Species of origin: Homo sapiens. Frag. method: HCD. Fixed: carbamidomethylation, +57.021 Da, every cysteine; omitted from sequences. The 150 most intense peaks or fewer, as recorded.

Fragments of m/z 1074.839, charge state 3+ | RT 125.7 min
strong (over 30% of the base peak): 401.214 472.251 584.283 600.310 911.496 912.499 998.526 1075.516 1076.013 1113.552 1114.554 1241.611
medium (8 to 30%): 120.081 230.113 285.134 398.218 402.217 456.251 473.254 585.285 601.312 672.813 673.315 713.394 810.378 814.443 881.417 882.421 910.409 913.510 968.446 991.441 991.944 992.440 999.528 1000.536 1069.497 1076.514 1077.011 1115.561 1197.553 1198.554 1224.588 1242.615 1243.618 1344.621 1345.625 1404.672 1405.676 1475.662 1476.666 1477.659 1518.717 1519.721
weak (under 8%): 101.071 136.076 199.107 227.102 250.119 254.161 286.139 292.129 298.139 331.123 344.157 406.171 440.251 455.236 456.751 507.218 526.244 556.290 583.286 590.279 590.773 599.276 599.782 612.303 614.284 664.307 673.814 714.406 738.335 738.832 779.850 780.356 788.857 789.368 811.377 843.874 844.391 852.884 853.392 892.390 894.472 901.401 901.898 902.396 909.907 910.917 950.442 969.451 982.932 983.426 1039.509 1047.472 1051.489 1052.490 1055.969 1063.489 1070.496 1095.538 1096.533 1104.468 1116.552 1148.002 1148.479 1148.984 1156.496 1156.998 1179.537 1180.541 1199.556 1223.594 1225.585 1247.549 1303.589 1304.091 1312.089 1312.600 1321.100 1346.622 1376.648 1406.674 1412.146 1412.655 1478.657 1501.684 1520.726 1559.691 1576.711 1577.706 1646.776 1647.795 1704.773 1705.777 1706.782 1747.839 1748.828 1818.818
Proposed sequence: FHLGEPEASTQFMTQNYQDSPTLQAPRE
Certainty: high
Calculated monoisotopic mass: 3221.4724 Da
Intensity explained: 88%
Backbone bonds with an ion: 23 of 27
Measured neutral mass: 3221.495 Da
Order not shown by the fragments: F1-H2, P6-E7, P26-E28
Peak annotations: imm. Q = 101.071; imm. F = 120.081; imm. Y = 136.076; int(PT) = 199.107; int(EP) = 227.102; int(TQ) = 230.113; int(PR) = 254.161; b_2 = 285.134; int(SPT) = 286.139; int(YQ) = 292.129; int(PEA) = 298.139; int(QDS) = 331.123; int(TQN) = 344.157; b_3 = 398.218; y_3 = 401.214; y_3 isotope = 402.217; int(QNY) = 406.171; int(PTLQ) = 440.251; b_4 = 455.236; y_8++ = 456.251; y_8++ isotope = 456.751; y_4 = 472.251; y_4 isotope = 473.254; int(TQNY) = 507.218; b_10-H2O++ = 526.244; a_5 = 556.290; y_5-NH3 = 583.286; b_5 = 584.283; b_5 isotope = 585.285; b_11-H2O++ = 590.279; b_11-NH3++ = 590.773; b_11++ = 599.276; b_11++ isotope = 599.782; y_5 = 600.310; y_5 isotope = 601.312; y_11-H2O++ = 612.303; b_12-NH3++ = 664.307; b_12++ = 672.813; b_12++ isotope = 673.315; b_12++ 2nd isotope = 673.814; y_6 = 713.394; b_13++ = 738.335; b_13++ isotope = 738.832; b_14-H2O++ = 779.850; b_14-H2O++ isotope = 780.356; b_14++ = 788.857; b_7 = 810.378; b_7 isotope = 811.377; y_7 = 814.443; b_15-H2O++ = 843.874; b_15++ = 852.884; b_15++ isotope = 853.392; b_8 = 881.417; b_8 isotope = 882.421; y_8-NH3 = 894.472; b_16-NH3++ = 901.401; b_16-NH3++ isotope = 901.898; b_16-NH3++ 2nd isotope = 902.396; b_16++ = 909.907; b_16++ isotope = 910.409; b_16++ 2nd isotope = 910.917; y_8 = 911.496; y_8 isotope = 912.499; y_8 2nd isotope = 913.510; b_9-H2O = 950.442; b_9 = 968.446; b_9 isotope = 969.451; b_17-NH3++ = 982.932; b_17-NH3++ isotope = 983.426; b_17++ = 991.441; b_17++ isotope = 991.944; b_17++ 2nd isotope = 992.440; y_9 = 998.526; y_9 isotope = 999.528; y_9 2nd isotope = 1000.536; b_10-H2O = 1051.489; b_10-H2O isotope = 1052.490; b_10 = 1069.497; b_10 isotope = 1070.496; y_10-H2O = 1095.538; y_10-H2O isotope = 1096.533; b_19-NH3++ = 1104.468; y_10 = 1113.552; y_10 isotope = 1114.554; y_10 2nd isotope = 1115.561; b_20++ = 1156.496; b_20++ isotope = 1156.998; b_11-H2O = 1179.537; b_11-H2O isotope = 1180.541; b_11 = 1197.553; b_11 isotope = 1198.554; b_11 2nd isotope = 1199.556; y_11-H2O = 1223.594; y_11-NH3 = 1224.588; y_11-NH3 isotope = 1225.585; y_11 = 1241.611; y_11 isotope = 1242.615; y_11 2nd isotope = 1243.618; b_23-NH3++ = 1303.589; b_23-NH3++ isotope = 1304.091; b_12 = 1344.621; b_12 isotope = 1345.625; b_12 2nd isotope = 1346.622; y_12 = 1404.672; y_12 isotope = 1405.676; y_12 2nd isotope = 1406.674; b_13 = 1475.662; b_13 isotope = 1476.666; b_13 2nd isotope = 1477.659; b_13 3rd isotope = 1478.657; y_13-NH3 = 1501.684; y_13 = 1518.717; y_13 isotope = 1519.721; y_13 2nd isotope = 1520.726; b_14-NH3 = 1559.691; b_14 = 1576.711; b_14 isotope = 1577.706; y_14 = 1646.776; b_15 = 1704.773; b_15 isotope = 1705.777; b_15 2nd isotope = 1706.782; b_16 = 1818.818